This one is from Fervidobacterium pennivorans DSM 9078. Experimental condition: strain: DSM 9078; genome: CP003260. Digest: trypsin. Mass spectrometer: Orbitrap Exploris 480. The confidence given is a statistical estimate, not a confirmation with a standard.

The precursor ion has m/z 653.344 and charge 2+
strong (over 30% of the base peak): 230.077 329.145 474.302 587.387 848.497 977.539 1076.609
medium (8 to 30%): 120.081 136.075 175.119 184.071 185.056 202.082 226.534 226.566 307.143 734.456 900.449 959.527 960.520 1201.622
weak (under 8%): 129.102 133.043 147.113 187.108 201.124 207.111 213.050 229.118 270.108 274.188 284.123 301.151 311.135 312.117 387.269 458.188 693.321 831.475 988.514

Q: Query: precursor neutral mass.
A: The expression (m/z − 1.00728) × 2 evaluates to 1304.673 Da.

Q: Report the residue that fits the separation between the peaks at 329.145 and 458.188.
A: Here the gap is 129.043, a match for glutamate (E) with its residue mass of 129.043.

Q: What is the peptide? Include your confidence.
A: NDVENFLSLVR (99%)

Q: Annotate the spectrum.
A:
977.539,y8+
230.077,b2+
848.497,y7+
587.387,y5+
329.145,b3+
1076.609,y9+
474.302,y4+
734.456,y6+
202.082,a2+
175.119,y1+
960.520,y8-NH3+
959.527,y8-H2O+
120.081,imm F
229.118,VE internal
387.269,y3+
274.188,y2+
312.117,b3-NH3+
201.124,LS internal
311.135,b3-H2O+
213.050,b2-NH3+
301.151,a3+
831.475,y7-NH3+
458.188,b4+

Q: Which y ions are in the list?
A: y1, y2, y3, y4, y5, y6, y7, y8 and y9.